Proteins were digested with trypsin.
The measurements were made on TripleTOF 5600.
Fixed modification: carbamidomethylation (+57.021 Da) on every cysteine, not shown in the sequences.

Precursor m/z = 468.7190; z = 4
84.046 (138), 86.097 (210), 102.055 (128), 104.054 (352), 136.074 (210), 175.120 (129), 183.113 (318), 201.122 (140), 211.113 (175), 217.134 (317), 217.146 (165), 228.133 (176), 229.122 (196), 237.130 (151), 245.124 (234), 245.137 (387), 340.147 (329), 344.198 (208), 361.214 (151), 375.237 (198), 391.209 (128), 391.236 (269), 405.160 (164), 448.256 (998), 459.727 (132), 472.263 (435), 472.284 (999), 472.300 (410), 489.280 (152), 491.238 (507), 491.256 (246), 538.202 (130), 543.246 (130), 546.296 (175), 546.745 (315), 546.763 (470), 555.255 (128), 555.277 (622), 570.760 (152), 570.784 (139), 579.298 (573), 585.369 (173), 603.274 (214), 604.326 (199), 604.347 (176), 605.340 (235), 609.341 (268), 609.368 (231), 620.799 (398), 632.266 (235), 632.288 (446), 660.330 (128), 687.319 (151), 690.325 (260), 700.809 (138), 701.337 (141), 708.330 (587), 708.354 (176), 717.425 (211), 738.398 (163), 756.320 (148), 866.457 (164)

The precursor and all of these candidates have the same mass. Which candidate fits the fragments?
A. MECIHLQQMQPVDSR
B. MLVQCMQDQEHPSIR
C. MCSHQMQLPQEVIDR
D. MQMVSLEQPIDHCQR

B, MLVQCMQDQEHPSIR. Matched b and y ions by option: 1 for A, 15 for B, 1 for C and 2 for D.

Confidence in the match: 0.99
Peak labels: y_1 = 175.120, y_3 = 375.237, y_4 = 472.284, y_5 = 609.341, y_6 = 738.398, y_7 = 866.457, y_8++ = 491.238, y_9++ = 555.277, y_10++ = 620.799, y_11++ = 700.809, y_13+++ = 543.246, b_2 = 245.137, b_3 = 344.198, b_4 = 472.263, b_5 = 632.288, y_4-NH3++ = 228.133, y_9-NH3++ = 546.763, y_12-NH3++ = 756.320, a_2 = 217.134, SI-H2O internal = 183.113, SI internal = 201.122, Imm-E-H2O = 84.046, Imm-L/I = 86.097, Imm-E = 102.055, Imm-M = 104.054